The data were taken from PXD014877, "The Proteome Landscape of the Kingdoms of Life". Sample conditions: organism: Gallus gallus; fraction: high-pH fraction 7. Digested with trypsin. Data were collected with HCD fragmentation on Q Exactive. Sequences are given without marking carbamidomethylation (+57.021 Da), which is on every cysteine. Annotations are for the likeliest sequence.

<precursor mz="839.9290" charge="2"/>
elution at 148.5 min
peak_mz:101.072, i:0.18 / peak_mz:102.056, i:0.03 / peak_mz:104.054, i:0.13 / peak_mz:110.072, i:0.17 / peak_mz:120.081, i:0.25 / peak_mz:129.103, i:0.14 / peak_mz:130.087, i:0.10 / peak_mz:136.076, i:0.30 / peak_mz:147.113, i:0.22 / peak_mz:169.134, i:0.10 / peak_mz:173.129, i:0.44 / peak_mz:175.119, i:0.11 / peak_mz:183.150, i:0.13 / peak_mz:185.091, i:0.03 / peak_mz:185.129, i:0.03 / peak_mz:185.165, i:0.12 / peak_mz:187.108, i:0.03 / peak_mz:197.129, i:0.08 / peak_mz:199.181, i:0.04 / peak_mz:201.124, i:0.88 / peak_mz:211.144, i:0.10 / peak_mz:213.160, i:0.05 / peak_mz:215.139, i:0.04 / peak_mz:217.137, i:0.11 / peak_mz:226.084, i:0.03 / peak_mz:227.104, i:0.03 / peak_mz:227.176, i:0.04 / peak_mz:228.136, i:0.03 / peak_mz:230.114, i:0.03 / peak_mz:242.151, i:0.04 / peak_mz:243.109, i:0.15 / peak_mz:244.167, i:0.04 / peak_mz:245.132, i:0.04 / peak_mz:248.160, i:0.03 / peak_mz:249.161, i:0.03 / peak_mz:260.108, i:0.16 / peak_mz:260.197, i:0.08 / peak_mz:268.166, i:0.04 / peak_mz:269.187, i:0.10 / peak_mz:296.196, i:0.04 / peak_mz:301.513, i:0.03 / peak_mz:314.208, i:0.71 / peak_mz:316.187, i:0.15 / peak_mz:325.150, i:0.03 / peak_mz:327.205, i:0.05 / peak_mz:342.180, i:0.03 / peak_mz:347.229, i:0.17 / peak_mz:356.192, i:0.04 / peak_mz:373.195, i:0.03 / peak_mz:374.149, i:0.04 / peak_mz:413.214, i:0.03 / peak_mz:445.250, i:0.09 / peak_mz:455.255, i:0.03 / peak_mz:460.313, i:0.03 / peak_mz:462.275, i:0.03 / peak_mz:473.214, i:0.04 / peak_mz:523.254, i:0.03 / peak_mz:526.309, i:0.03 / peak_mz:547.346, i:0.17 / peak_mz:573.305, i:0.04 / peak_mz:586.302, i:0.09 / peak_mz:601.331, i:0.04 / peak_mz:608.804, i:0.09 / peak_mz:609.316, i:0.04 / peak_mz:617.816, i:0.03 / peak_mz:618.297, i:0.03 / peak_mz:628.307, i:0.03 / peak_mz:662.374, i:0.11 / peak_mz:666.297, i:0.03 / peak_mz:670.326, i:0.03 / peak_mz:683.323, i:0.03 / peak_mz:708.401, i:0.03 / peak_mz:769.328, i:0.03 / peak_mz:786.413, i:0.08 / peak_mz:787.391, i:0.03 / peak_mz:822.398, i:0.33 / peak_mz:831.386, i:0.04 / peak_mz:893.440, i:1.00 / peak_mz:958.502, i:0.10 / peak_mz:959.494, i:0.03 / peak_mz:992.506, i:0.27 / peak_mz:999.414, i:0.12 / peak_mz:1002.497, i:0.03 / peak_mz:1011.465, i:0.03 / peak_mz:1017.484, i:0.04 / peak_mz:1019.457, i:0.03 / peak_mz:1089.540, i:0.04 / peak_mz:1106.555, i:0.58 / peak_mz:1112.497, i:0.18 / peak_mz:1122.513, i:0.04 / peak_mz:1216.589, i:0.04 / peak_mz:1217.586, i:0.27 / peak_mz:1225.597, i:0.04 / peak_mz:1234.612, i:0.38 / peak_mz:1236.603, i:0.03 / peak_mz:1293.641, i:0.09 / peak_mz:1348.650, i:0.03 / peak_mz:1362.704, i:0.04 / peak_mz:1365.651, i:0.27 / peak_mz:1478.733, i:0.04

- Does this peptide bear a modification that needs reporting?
  None to report.

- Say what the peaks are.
  101.072 Imm-Q | 104.054 Imm-M | 129.103 y1-H2O | 130.087 y1-NH3 | 147.113 y1 | 173.129 a2 | 199.181 internal LL-CO | 201.124 b2 | 217.137 internal LM-CO | 227.176 internal LL | 243.109 internal QN | 245.132 internal LM | 260.108 internal MQ | 260.197 y2 | 296.196 b3-H2O | 314.208 b3 | 342.180 internal QNV | 347.229 y3 | 374.149 internal MQN | 413.214 internal QNVA | 445.250 b4 | 460.313 y4 | 473.214 internal MQNV | 547.346 y5 | 573.305 b5 | 608.804 y11-H2O²⁺ | 617.816 y11²⁺ | 662.374 y6 | 670.326 b6-NH3 | 683.323 y12²⁺ | 786.413 b7 | 822.398 y7 | 893.440 y8 | 992.506 y9 | 1017.484 b9 | 1106.555 y10 | 1216.589 y11-H2O | 1217.586 y11-NH3 | 1234.612 y11 | 1365.651 y12 | 1478.733 y13

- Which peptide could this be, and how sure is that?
  #1 SLLMQNVACDSLSLK (0.99)